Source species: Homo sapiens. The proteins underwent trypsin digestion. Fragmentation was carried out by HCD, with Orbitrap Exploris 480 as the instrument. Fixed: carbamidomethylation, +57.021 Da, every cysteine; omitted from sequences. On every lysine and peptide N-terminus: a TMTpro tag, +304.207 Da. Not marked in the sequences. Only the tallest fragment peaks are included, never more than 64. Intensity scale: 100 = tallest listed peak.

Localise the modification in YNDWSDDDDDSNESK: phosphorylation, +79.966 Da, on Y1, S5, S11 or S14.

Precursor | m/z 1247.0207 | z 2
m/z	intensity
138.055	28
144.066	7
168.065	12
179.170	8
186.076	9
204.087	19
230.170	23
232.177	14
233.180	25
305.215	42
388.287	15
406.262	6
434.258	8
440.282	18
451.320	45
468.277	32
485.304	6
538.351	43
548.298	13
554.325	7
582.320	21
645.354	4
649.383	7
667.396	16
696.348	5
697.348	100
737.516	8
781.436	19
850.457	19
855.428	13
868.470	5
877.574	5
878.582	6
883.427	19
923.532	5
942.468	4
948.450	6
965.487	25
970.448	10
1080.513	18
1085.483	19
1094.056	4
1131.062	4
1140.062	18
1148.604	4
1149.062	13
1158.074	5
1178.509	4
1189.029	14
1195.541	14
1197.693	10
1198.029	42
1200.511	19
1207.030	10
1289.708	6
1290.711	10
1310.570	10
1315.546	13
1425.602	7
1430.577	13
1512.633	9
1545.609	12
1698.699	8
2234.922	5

Answer: S11 (YNDWSDDDDDS(+79.97)NESK). A fit to y2 at 538.351, y3 at 667.396 and y4 at 781.436 is obtained with S11 and not with S14. Looking at b6 at 1085.483, b7 at 1200.511 and b8 at 1315.546, the match is with S11, not with S5. S11 accounts for b1 at 468.277, b2 at 582.320 and b3 at 697.348, which Y1 cannot do.

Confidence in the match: 0.99
Peak identities: [(305.215, "cleaved tag"), (440.282, "a1"), (451.320, "y1"), (468.277, "b1"), (538.351, "y2"), (554.325, "a2"), (582.320, "b2"), (649.383, "y3-H2O"), (667.396, "y3"), (697.348, "b3"), (781.436, "y4"), (850.457, "y5-H3PO4"), (855.428, "a4"), (883.427, "b4"), (942.468, "a5"), (965.487, "y6-H3PO4"), (970.448, "b5"), (1080.513, "y7-H3PO4"), (1085.483, "b6"), (1195.541, "y8-H3PO4"), (1198.029, "prec-H3PO4(2+)"), (1200.511, "b7"), (1310.570, "y9-H3PO4"), (1315.546, "b8"), (1425.602, "y10-H3PO4"), (1430.577, "b9"), (1512.633, "y11-H3PO4"), (1545.609, "b10"), (1698.699, "y12-H3PO4")]